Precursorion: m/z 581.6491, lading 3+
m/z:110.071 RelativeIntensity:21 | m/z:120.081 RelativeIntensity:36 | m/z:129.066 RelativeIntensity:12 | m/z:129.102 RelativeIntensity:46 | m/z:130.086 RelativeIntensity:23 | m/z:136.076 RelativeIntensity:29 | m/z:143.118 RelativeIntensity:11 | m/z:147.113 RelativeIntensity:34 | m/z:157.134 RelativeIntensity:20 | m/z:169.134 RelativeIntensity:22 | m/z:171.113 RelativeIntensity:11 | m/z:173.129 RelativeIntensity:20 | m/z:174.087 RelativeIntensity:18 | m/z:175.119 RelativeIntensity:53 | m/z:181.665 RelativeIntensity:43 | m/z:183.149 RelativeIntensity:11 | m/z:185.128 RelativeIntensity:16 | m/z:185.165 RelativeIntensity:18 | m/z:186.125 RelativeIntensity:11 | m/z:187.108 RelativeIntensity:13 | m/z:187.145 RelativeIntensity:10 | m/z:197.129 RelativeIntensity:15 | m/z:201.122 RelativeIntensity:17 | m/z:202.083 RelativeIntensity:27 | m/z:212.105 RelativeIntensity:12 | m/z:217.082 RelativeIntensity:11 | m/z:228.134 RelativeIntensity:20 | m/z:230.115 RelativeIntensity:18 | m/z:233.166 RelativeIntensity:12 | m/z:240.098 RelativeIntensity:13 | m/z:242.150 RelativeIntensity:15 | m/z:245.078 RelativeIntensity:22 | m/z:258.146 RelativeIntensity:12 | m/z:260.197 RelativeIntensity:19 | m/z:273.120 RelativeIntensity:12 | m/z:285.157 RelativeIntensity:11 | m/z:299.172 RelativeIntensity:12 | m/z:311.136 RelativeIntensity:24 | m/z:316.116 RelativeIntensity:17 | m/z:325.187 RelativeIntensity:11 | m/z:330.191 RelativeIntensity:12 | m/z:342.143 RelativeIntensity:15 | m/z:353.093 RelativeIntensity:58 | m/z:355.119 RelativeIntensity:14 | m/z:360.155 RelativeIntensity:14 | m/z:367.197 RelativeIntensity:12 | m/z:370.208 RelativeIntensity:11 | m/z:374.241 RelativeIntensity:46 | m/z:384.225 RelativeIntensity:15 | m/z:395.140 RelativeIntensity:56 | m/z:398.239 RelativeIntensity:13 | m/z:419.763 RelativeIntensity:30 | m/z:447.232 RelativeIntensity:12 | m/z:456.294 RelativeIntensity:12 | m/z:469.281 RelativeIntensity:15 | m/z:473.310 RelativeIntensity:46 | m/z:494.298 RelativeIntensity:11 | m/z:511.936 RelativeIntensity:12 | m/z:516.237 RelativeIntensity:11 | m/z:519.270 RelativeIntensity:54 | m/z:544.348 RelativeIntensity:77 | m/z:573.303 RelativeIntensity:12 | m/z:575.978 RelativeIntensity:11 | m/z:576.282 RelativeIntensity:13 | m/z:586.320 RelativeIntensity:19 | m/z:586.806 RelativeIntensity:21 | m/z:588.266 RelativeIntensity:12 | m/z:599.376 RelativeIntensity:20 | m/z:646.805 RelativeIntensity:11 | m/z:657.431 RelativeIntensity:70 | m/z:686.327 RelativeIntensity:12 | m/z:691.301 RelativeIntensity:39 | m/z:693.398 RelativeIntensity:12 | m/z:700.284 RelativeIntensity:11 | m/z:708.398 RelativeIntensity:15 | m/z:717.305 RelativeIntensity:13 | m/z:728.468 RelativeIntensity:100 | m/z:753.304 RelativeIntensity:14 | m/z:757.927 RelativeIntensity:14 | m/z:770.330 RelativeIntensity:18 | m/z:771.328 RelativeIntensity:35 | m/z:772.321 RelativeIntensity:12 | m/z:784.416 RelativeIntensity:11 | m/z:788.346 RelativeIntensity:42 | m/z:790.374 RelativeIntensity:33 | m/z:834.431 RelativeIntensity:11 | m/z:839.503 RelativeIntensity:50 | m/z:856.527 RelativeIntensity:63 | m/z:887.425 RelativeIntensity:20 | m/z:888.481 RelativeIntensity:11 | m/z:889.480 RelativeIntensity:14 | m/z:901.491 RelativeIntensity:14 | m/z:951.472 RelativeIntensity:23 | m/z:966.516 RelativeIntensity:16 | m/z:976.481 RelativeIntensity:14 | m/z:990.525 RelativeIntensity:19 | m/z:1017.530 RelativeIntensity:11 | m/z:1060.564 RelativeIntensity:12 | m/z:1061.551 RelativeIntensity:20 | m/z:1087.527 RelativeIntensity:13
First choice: NSASLDEAVQALAVNLK, probability 99%
Chemical formula: C74H127N21O27
Mass error: +2.5 ppm
Backbone bonds with an ion: 14 of 16
Protein: ESX-1 secretion system protein EccCb1 (eccCb1, P9WNB1)
Observed mass: 1741.925 Da
Residues the ladder does not order: N1-S2, L5-D6
Fragment matches:
129.10 y1-18
130.09 y1-17
147.11 y1
174.09 a2
202.08 b2
260.20 y2
273.12 b3
285.16 int(AVN)
299.17 int(AVQ)
316.12 int(DEA)
342.14 b4-18
360.16 b4
370.21 int(AVQA)
374.24 y3
384.23 int(QALA)
398.24 int(LAVN)
473.31 y4
544.35 y5
575.98 parent-17^3
588.27 b6
657.43 y6
700.28 b7-17
717.31 b7
728.47 y7
770.33 b8-18
788.35 b8
839.50 y8-17
856.53 y8

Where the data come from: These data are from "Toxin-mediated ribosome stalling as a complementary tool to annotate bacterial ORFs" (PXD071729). The sample material stems from Mycobacterium tuberculosis H37Rv. Cultures induced with anhydrotetracycline 36 h, labelled with azidohomoalanine 12 h; newly synthesized proteins captured on alkyne click-chemistry resin, on-column trypsin digestion; label-free LC-MS/MS on Orbitrap Eclipse. Cleaved with trypsin. MS/MS acquired on Orbitrap Eclipse.